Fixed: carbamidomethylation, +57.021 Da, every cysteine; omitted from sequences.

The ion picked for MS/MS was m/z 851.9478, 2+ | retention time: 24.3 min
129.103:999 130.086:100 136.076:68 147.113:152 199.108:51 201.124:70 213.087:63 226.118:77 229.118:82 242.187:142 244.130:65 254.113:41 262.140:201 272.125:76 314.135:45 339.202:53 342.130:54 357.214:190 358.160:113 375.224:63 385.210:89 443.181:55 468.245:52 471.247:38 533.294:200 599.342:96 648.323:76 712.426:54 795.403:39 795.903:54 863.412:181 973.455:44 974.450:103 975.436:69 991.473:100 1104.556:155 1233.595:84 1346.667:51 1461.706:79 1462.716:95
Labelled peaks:
| m/z | ion |
|---|---|
| 795.403 | y14++ |
| 358.160 | b3 |
| 471.247 | b4 |
| 795.903 | y14++ iso1 |
Assignment: IQ[Deamidated]DIELKSVTSNLNQ (40%); else LSRAQRPQSCTSVGR (10%); else IQDIELKSVTSNLNQ[Deamidated] (10%); else IQDIELKSVTSNLN[Deamidated]Q (10%); else something unlisted (30%)

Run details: Sampled organism(s): Homo sapiens. Conditions of this sample: run type: fraction series; material: post-mortem brain tissue; clinical group: dementia; fraction: ERLIC fraction 11. Precursor fragmentation: HCD.